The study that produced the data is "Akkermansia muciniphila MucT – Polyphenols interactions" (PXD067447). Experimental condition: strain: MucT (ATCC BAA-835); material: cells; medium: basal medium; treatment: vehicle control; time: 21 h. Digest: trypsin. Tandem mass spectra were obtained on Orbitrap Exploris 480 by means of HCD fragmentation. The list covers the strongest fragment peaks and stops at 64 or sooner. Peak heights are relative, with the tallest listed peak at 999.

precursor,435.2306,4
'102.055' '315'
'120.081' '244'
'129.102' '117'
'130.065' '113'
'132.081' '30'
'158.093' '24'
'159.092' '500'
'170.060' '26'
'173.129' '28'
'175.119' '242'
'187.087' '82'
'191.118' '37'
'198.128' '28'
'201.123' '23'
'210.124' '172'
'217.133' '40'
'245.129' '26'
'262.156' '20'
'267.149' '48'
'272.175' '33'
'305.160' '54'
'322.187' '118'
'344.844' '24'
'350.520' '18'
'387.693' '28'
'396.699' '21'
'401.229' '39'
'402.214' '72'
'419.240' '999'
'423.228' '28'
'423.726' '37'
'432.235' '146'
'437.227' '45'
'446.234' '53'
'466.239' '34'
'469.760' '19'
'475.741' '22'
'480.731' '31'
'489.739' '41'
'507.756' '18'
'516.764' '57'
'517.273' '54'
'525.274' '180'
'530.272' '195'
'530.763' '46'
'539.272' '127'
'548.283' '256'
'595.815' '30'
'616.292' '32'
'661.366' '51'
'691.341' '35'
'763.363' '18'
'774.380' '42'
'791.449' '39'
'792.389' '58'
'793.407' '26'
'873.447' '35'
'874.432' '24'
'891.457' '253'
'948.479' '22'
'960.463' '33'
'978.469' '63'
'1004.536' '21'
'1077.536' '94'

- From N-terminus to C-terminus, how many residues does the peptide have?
  14 amino acid residues.

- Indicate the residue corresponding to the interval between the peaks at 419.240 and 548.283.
  For a gap of 129.043, the match is glutamate (E), with residue mass 129.043.

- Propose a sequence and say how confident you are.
  KFKDGDTVWIEPFR
Probability: 0.99

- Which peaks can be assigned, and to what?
  y1 175.119
y2 322.187
y3 419.240
y3^2+ 210.124
y4 548.283
y5 661.366
b6 691.341
b7 792.389
b7^2+ 396.699
b8 891.457
b8^2+ 446.234
b9 1077.536
b9^2+ 539.272
b10^2+ 595.815
y1-NH3 158.093
y2-NH3 305.160
y3-H2O 401.229
y3-NH3 402.214
y4-H2O 530.272
b7-H2O 774.380
b7-H2O^2+ 387.693
b8-H2O 873.447
b8-NH3 874.432
b8-H2O^2+ 437.227
b9-NH3^2+ 530.763
internal TV-CO 173.129
internal TV 201.123
internal PF-CO 217.133
internal PF 245.129
imm E 102.055
imm F 120.081
imm W 159.092